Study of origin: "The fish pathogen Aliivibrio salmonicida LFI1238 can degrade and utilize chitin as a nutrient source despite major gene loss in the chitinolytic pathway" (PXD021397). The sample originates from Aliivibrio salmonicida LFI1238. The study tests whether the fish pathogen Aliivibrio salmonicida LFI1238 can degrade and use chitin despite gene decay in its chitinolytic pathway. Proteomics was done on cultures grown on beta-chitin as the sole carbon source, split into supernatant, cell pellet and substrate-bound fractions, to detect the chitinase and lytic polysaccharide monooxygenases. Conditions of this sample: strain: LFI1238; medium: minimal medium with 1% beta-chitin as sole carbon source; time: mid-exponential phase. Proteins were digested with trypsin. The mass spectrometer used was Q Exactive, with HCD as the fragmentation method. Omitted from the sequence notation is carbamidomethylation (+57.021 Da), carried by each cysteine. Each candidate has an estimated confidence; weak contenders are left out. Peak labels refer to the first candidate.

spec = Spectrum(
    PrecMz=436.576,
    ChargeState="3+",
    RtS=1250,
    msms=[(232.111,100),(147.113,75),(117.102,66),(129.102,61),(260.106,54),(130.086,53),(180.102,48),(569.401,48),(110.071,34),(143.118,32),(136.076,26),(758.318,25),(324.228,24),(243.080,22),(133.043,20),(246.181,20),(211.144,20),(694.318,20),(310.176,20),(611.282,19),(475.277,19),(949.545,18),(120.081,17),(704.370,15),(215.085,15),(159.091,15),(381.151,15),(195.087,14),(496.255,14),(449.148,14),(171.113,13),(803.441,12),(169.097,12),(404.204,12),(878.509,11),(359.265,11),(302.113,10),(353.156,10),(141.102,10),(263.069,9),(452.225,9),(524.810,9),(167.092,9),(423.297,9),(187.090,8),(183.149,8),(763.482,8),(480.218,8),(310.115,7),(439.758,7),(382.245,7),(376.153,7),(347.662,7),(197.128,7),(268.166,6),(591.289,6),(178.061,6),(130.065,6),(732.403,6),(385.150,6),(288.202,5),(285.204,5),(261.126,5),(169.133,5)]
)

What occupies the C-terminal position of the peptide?
Residue: lysine (K).

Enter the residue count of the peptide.
It has 12 residues.

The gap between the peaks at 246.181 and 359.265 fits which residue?
Here the gap is 113.084, a match for leucine or isoleucine (L/I) with its residue mass of 113.084.

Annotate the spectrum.
147.113	y1+ +K
246.181	y2+ +V
359.265	y3+ +L
569.401	y5+ +PL
285.204	y5++
763.482	y7+ +GH
382.245	y7++
878.509	y8+ +D
439.758	y8++
949.545	y9+ +A
475.277	y9++
524.810	y10++ +V
260.106	b2+ +VC
129.102	y1-H2O+
130.086	y1-NH3+
232.111	a2+
310.115	int DGH
324.228	int PLL
381.151	int ADGH
423.297	int PLLV
110.071	H immonium
133.043	C(cam) immonium

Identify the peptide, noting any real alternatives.
1. VCVADGHPLLVK (0.99)

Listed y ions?
y1, y2, y3, y5, y7, y8, y9 and y10.

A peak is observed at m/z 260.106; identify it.
Peak m/z 260.106 -> b2+: the first 2 residues (VC), charge 1+.

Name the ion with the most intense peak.
The peak at m/z 232.111 comes from a2+, that is, the first 2 residues (VC), charge 1+, minus CO.

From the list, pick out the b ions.
b2.